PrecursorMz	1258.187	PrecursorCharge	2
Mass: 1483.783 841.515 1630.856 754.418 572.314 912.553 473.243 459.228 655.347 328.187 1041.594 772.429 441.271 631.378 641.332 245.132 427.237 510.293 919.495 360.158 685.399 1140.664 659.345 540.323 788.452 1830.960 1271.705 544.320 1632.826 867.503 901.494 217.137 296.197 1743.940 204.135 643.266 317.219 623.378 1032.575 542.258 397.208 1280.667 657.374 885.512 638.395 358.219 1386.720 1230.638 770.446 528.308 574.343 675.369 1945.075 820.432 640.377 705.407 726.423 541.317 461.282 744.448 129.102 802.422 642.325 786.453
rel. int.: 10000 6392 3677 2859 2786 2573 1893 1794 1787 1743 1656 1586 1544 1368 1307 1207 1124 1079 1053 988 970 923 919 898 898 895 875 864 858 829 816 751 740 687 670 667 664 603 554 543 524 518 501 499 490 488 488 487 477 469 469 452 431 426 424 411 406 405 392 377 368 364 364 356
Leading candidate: LMIDVLSLFPDMVEAPLGGSILGK 0.99
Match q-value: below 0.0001
Peaks accounted for: 129.102 (y1-H2O) | 204.135 (y2) | 217.137 (a2) | 245.132 (b2) | 317.219 (y3) | 328.187 (int. IDV) | 358.219 (b3) | 360.158 (int. MID) | 397.208 (int. VEAP) | 441.271 (int. IDVL) | 459.228 (int. MIDV) | 473.243 (b4) | 544.320 (a5) | 572.314 (b5) | 631.378 (y7) | 685.399 (b6) | 754.418 (b7-H2O) | 772.429 (b7) | 841.515 (y9) | 867.503 (b8-H2O) | 885.512 (b8) | 912.553 (y10) | 1032.575 (b9) | 1041.594 (y11) | 1140.664 (y12) | 1271.705 (y13) | 1386.720 (y14) | 1483.783 (y15) | 1630.856 (y16) | 1743.940 (y17) | 1830.960 (y18)

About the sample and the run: The analysed material came from Akkermansia muciniphila ATCC BAA-835. Experimental condition: strain: MucT (ATCC BAA-835); material: cells; medium: basal medium; treatment: vehicle control; time: 12 h. Protease used: trypsin. The spectra come from Orbitrap Exploris 480, and fragmentation was by HCD.